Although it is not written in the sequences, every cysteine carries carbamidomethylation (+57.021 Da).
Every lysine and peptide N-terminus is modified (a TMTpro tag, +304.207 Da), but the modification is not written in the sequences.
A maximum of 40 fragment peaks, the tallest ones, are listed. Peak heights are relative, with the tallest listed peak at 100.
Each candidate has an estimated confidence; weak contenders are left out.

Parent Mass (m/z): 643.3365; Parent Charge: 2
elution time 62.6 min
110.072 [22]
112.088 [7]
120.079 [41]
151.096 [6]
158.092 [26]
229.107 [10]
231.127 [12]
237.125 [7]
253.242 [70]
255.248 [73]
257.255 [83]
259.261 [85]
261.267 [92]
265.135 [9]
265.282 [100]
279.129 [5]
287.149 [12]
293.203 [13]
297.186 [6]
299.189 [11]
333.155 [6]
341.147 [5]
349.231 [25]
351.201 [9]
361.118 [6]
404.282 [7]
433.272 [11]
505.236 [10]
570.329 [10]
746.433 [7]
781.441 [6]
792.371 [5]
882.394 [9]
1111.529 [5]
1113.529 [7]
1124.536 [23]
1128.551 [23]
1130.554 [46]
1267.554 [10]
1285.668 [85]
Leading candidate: VFTESQDR 90%
Formula: C49[13C]7H89N13[15N]2O19
Calculated mass: 1284.6635 Da
Cleavages seen: 2 of 7
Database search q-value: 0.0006
Protein's organism: Cricetulus griseus
Neutral mass: 1284.658 Da
Order not fixed by the main ion series: F2-E4, S5-R8
Assigned peaks:
mz,ion
112.09,R-NH3 immonium
120.08,F immonium
158.09,y1-NH3
404.28,b1
505.24,y4
781.44,b4
882.39,y7
1285.67,p

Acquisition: Species: Cricetulus griseus. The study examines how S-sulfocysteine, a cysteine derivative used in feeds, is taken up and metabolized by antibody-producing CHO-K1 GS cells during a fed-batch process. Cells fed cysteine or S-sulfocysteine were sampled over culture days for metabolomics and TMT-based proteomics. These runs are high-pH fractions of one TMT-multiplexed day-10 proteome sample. The sample: run type: fraction series; strain: CHO-K1 GS; material: cells; extract: tryptic peptides, high pH reversed-phase fraction; fraction: fraction 2. Digestion enzyme: trypsin. Spectra were acquired on timsTOF Pro.